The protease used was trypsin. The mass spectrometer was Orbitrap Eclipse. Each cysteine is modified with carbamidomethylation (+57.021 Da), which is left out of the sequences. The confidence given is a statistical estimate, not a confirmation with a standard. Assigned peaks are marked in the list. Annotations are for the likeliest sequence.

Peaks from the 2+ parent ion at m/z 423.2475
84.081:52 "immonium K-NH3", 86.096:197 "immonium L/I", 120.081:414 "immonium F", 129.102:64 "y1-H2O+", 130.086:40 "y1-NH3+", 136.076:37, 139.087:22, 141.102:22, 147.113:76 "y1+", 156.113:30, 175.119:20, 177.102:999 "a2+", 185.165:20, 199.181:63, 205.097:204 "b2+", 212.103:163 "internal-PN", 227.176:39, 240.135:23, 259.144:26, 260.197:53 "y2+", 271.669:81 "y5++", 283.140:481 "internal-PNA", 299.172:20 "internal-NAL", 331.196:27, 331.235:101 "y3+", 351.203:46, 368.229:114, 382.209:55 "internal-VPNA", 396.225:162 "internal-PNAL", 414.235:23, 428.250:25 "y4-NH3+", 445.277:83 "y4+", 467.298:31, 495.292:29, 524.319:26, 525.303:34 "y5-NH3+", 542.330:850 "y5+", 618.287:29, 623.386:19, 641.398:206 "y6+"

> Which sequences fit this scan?
GFVPNALK
P(correct): 99%